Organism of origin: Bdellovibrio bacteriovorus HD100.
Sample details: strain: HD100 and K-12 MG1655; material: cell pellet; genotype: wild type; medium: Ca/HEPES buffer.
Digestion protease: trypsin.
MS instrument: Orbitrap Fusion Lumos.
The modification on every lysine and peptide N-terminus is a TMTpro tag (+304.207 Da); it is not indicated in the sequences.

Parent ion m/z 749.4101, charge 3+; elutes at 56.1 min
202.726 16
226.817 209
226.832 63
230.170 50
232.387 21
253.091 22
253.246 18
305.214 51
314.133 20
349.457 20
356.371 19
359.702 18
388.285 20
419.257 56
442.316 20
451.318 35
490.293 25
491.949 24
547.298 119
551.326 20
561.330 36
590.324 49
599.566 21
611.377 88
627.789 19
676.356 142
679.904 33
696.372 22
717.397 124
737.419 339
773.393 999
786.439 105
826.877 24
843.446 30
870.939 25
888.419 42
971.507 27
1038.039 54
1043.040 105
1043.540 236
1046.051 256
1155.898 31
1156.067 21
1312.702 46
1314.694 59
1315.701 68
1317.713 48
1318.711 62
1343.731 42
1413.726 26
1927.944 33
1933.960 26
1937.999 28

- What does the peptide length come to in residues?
  14 residues long.

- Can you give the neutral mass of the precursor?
  Neutral mass: 2245.208 Da; formula: (m/z − 1.00728) × 3.

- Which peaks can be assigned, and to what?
  547.298 y4+; 773.393 y6+ +PE; 888.419 y7+ +D; 843.446 y11++; 419.257 b1+ +N; 490.293 b2+ +A; 561.330 b3+ +A; 676.356 b4+ +D; 611.377 b6++ +IK; 679.904 b7++ +H; 737.419 b8++ +D; 253.091 HD internal; 314.133 PES internal; 305.214 whole tag

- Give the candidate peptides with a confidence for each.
  NAADIKHDPESWVR, probability 99%

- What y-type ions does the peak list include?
  y4, y6, y7 and y11.

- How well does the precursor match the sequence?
  Using the theoretical m/z of 749.4106, one obtains an error of -0.7 ppm.

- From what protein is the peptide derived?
  Uncharacterized protein (Bd3774, Q6MGZ1), residues 149 to 162.

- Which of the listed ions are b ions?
  b1, b2, b3, b4, b6, b7 and b8.